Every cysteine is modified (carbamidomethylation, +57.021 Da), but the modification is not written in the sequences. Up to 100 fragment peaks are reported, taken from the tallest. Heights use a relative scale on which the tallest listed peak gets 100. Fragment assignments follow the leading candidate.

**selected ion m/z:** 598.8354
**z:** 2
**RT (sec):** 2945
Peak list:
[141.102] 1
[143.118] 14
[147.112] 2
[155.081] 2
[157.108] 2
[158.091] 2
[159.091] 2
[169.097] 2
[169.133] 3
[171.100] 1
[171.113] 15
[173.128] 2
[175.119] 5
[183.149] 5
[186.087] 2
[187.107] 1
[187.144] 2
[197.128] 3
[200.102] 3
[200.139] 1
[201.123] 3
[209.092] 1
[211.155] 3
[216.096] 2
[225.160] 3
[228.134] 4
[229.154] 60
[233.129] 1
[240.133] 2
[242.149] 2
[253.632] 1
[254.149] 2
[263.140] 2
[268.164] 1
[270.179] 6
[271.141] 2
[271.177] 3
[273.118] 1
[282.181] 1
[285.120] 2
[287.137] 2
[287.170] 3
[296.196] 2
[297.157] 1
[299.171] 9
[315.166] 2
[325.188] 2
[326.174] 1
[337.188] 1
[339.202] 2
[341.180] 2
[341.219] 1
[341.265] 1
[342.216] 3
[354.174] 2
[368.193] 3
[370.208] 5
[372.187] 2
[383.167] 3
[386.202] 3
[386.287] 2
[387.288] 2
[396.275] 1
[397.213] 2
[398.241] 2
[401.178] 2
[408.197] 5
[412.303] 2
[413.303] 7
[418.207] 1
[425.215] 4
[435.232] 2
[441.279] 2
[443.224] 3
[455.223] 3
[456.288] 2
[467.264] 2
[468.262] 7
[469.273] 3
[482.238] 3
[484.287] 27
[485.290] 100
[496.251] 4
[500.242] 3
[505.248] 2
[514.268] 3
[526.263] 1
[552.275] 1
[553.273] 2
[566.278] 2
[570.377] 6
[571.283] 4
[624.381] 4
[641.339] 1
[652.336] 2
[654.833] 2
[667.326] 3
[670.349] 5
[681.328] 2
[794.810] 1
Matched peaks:
- y2, 229.154
- b2, 171.113
- a2, 143.118
- internal-IGQ, 299.171
- b3, 270.179
- b9, 670.349
- internal-VAG, 228.134
- internal-AGA, 200.102
- b6, 469.273
- internal-SGGI, 315.166
- y3-H2O, 339.202
- b5, 398.241
- a6, 441.279
- internal-AGAS, 287.137
- internal-GAS, 216.096
- b9-H2O, 652.336
- y4-NH3, 397.213
- b4, 341.219
- internal-GASG, 273.118
Best hit: AVVAGASGGIGQPL
Estimated probability: 0.99
Also possible: none
Modified residues: none; Calculated monoisotopic mass: 1195.6561 Da; Explained intensity: 30%; Bonds covered: 7 of 13; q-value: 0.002; Organism: Madurella mycetomatis; Cleavage: one end was not made by the enzyme; Residues whose order the peaks leave open: A1-V2, S7-G9, I10-Q12, P13-L14

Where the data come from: The biological source of the sample is Madurella mycetomatis. Sample details: strain: MM55; material: mycelia; treatment: iron limitation; time: 7 days; medium: iron-deplete yeast nitrogen base with glucose and glutamine, pH 6.5; extract: SDS lysate, FASP tryptic digest. Enzymatic digestion was performed using trypsin. Fragmentation by HCD; spectra measured on Q Exactive.